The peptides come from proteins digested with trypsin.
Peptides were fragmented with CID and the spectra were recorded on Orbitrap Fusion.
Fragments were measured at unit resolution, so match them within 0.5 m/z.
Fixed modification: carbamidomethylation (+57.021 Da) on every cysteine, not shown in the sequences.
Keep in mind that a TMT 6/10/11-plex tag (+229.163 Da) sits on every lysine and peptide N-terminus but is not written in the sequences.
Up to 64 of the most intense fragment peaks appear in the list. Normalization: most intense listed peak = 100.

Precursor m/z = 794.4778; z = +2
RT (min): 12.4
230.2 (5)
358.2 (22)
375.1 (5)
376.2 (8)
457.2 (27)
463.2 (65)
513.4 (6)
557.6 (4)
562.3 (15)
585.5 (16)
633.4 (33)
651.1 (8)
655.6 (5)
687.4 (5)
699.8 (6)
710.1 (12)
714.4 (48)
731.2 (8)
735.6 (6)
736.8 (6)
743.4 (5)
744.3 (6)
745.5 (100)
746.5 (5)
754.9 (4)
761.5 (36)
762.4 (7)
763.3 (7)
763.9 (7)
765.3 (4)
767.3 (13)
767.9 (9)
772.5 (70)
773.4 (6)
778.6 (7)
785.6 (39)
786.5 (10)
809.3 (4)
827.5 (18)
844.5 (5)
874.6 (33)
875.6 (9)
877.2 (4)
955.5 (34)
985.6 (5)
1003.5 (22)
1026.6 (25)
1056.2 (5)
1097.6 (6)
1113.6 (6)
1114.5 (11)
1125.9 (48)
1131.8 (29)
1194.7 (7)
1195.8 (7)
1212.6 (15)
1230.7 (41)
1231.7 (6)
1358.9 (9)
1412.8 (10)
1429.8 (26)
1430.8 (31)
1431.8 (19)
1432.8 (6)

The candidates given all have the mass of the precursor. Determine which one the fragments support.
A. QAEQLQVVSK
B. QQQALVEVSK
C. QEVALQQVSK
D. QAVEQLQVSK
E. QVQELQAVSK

E, i.e. QVQELQAVSK.

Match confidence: 0.99
Ion assignments: 376.2 is y1, 463.2 is y2, 562.3 is y3, 633.4 is y4, 761.5 is y5, 874.6 is y6, 1003.5 is y7, 1131.8 is y8, 1230.7 is y9, 358.2 is b1, 457.2 is b2, 585.5 is b3, 714.4 is b4, 827.5 is b5, 955.5 is b6, 1026.6 is b7, 1125.9 is b8, 1212.6 is b9, 743.4 is y5-H2O, 744.3 is y5-NH3, 985.6 is y7-H2O, 1113.6 is y8-H2O, 1114.5 is y8-NH3, 1194.7 is b9-H2O, 1097.6 is a8, 785.6 is precursor-H2O++, 762.4 is y5 isotope, 875.6 is y6 isotope, 1231.7 is y9 isotope